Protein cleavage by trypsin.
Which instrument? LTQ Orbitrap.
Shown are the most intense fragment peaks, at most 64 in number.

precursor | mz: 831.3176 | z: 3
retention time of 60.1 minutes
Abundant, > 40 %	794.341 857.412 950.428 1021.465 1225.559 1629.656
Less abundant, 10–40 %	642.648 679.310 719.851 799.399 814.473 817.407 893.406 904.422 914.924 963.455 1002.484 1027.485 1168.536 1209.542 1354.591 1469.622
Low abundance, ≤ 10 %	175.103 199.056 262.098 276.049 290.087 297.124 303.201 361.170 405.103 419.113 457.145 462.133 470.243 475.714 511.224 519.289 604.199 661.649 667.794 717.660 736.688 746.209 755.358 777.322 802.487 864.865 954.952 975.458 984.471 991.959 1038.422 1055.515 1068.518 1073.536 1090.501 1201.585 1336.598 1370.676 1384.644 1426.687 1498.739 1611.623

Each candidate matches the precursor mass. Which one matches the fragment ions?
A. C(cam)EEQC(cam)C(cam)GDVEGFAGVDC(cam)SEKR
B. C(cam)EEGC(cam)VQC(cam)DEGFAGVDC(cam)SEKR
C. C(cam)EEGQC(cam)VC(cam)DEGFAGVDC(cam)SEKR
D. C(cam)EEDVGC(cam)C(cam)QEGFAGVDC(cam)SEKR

C. Ion matches (b and y): 10 for A, 12 for B, 14 for C and 10 for D.

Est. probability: 99%
Labelled peaks:
405.103,int(C(cam)DE)
419.113,b3
475.714,y8^2
519.289,y4
604.199,b5
679.310,y5
746.209,b6-18
777.322,y6-17
794.341,y6
864.865,y15^2
893.406,y7
950.428,y8
1021.465,y9
1168.536,y10
1225.559,y11
1336.598,y12-18
1354.591,y12
1469.622,y13
1611.623,y14-18
1629.656,y14